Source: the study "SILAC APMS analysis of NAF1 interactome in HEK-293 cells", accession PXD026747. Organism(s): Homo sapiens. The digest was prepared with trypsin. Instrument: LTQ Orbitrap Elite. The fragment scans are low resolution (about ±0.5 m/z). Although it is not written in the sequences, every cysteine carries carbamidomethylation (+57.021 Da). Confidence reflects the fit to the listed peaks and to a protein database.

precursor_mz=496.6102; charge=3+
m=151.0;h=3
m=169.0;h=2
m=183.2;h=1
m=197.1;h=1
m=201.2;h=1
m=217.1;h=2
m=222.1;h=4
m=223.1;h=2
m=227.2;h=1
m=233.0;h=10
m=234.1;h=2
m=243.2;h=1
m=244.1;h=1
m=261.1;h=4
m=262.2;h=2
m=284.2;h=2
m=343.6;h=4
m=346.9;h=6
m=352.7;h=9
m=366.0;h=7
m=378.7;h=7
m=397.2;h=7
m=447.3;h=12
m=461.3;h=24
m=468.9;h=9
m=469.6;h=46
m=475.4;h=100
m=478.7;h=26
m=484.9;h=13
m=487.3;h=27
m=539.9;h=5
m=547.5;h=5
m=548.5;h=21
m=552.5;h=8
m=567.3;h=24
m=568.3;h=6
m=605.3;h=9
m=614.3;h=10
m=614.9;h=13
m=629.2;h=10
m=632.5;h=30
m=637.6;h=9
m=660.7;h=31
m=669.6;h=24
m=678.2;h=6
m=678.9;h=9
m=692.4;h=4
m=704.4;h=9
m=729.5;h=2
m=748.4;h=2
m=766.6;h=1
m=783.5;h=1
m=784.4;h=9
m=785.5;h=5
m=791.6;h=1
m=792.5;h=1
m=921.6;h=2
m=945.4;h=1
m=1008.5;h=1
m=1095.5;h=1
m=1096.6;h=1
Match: M[+15.9949]IK[+4.0251]PFFHSLSEK[+4.0251]
Probability correct: 99%
Runners-up: none found
Mods: oxidation on M1, a SILAC label on K3 and a SILAC label on K12 | Formula: C69H98[2H]8N16O18S | Calculated mass: 1486.8094 Da | Protein: Thioredoxin (TXN, P10599) | Protein positions: 37-48 | Taxon: Homo sapiens | Neutral mass: 1486.809 Da | Order not shown by the fragments: M1-I2, P4-F5, L9-E11
What each peak is:
151.0  y1
233.0  a2
261.1  b2
343.6  y6-H2O++
352.7  y6++
366.0  y9+++
461.3  b7++
548.5  y9++
552.5  b9-H2O++
567.3  y5
568.3  y5 isotope
614.3  y10++
637.6  b5
660.7  b11-H2O++ or b11-NH3++
669.6  b11++
704.4  y6
784.4  b6
785.5  b6 isotope
1008.5  b8